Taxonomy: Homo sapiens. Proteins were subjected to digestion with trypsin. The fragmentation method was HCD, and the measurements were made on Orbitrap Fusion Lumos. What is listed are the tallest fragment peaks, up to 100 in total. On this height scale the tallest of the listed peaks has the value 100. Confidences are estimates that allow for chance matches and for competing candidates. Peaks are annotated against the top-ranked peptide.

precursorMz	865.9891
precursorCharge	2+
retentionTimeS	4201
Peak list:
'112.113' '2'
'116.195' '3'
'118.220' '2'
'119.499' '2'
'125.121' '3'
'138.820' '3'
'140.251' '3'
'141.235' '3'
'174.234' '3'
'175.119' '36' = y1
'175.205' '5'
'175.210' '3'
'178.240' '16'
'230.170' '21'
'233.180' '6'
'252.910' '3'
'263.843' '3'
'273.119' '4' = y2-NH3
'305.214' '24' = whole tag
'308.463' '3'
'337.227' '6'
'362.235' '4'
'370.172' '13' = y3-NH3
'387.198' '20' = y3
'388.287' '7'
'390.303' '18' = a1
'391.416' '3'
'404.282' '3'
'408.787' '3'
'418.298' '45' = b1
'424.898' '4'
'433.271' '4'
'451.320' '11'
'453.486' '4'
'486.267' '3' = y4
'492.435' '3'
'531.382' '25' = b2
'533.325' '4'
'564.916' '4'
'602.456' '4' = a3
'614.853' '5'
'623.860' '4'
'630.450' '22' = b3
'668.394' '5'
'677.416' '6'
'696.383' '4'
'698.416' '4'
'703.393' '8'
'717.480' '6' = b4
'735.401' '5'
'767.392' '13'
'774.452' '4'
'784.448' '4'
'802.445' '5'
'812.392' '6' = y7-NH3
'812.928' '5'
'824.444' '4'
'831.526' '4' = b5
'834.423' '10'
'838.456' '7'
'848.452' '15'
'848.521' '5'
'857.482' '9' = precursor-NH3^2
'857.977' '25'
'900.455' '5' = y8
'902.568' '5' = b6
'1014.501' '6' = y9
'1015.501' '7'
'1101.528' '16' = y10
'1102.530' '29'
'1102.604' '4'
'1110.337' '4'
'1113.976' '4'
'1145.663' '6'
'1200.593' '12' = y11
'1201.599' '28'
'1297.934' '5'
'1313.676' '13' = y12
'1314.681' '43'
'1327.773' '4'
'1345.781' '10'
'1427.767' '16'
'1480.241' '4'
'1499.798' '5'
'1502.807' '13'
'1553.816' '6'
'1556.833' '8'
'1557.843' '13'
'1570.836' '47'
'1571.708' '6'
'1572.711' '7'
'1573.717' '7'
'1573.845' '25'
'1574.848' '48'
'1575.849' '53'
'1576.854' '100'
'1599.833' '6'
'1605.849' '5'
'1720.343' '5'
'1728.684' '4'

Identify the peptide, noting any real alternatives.
[TMTpro]-LLVSNANQTVPDR (prob. 0.99)

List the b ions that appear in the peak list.
b1, b2, b3, b4, b5 and b6.

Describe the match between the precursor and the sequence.
The m/z should be 865.9896 in theory, so the error is -0.6 ppm.